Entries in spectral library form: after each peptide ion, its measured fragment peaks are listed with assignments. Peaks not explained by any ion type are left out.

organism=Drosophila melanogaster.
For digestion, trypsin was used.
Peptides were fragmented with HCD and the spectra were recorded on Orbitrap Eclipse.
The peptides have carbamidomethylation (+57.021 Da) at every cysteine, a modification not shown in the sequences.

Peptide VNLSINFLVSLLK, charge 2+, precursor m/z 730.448
129.102	8	y1-H2O
147.113	9	y1
173.128	9	LS-CO internal
186.123	9	a2
197.092	15	b2-NH3
199.180	6	LL-CO internal
200.139	14	NL-CO internal
201.123	17	LS internal
214.118	100	b2
227.175	9	LL internal
228.134	12	NL internal
260.197	11	y2
297.156	12	NLS-H2O internal
315.166	6	NLS internal
327.203	18	b3
373.281	7	y3
375.202	11	INF internal
396.225	15	b4-H2O
414.233	7	b4
460.313	28	y4
559.381	14	y5
672.464	18	y6
819.534	15	y7
933.575	64	y8
1046.658	40	y9
1133.692	77	y10
1246.774	29	y11
ID confidence: 0.99

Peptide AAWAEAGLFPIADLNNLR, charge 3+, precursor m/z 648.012
159.091	34	imm W
175.119	9	y1
183.149	36	PI-CO internal
201.087	4	AE internal
211.144	15	PI internal
228.134	5	LN internal
242.149	7	AGL internal
258.124	6	AW internal
272.124	4	AEA internal
282.182	6	PIA internal
329.161	9	b3
387.166	5	WAE internal
397.208	8	PIAD internal
400.198	6	b4
499.261	5	y4-NH3
513.290	27	y9 2+
516.288	16	y4
529.241	5	b5
586.825	5	y10 2+
587.326	5	y10 2+ isotope
600.275	4	b6
629.374	32	y5
657.298	10	b7
742.385	5	a8
744.398	43	y6
752.375	4	b8-H2O
770.382	19	b8
815.435	100	y7
917.451	10	b9
928.519	31	y8
1025.571	82	y9
1172.636	8	y10
ID confidence: 0.99

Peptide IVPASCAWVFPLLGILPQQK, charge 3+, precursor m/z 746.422
159.092	13	imm W
183.149	16	PL-CO internal
185.165	61	a2
211.144	18	PL internal
213.160	39	b2
226.118	9	PQ internal
245.128	5	FP internal
256.129	6	PAS internal
258.145	12	y2-NH3
275.172	10	y2
284.197	13	LLG internal
324.228	8	PLL internal
354.177	8	PQQ internal
381.249	6	b4
487.197	13	PASCA internal
500.283	100	y4
553.850	13	y10 2+
613.367	19	y5
627.384	8	y11 2+
673.274	27	PASCAW internal
726.450	7	y6
783.471	68	y7
885.422	8	b8
896.555	24	y8
984.496	7	b9
1009.641	10	y9
1106.692	42	y10
1131.560	13	b10
1253.761	11	y11
ID confidence: 0.99